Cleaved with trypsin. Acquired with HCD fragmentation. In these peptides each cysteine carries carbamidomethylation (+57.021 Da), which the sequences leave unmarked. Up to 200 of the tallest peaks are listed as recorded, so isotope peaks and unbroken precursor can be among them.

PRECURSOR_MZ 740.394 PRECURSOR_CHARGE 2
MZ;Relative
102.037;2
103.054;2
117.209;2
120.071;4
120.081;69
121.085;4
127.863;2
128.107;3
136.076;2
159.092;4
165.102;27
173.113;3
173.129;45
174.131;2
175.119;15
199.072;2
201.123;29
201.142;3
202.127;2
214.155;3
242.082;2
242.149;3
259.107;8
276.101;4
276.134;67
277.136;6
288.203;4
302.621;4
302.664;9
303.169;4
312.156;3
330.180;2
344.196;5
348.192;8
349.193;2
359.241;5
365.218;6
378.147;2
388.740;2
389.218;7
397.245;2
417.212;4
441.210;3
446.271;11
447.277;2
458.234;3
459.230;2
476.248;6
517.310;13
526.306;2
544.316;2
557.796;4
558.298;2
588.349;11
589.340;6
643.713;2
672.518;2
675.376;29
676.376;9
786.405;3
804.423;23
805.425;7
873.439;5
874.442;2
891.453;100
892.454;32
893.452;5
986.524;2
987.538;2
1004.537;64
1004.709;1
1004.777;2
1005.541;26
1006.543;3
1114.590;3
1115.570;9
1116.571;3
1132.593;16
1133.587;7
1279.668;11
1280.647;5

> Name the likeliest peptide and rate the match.
SIFQLSESAASAIR, probability 0.99

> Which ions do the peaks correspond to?
120.081: imm F
121.085: imm F M+1
173.129: a2
174.131: a2 M+1
175.119: y1
201.123: b2
202.127: b2 M+1
214.155: internal-QL-CO
242.149: internal-QL
276.134: internal-FQ
277.136: internal-FQ M+1
288.203: y2
330.180: b3-H2O
348.192: b3
349.193: b3 M+1
359.241: y3
389.218: internal-IFQ
446.271: y4
447.277: y4 M+1
458.234: b4-H2O
459.230: b4-NH3
476.248: b4
517.310: y5
557.796: y11-H2O^2
558.298: y11-H2O^2 M+1
588.349: y6
589.340: b5
675.376: y7
676.376: y7 M+1
786.405: y8-H2O
804.423: y8
805.425: y8 M+1
873.439: y9-H2O
874.442: y9-H2O M+1
891.453: y9
892.454: y9 M+1
893.452: y9 M+2
986.524: y10-H2O
1004.537: y10
1005.541: y10 M+1
1006.543: y10 M+2
1114.590: y11-H2O
1115.570: y11-NH3
1116.571: y11-NH3 M+1
1132.593: y11
1133.587: y11 M+1
1279.668: y12

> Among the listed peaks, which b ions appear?
b2, b3, b4 and b5.

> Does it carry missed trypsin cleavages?
None present.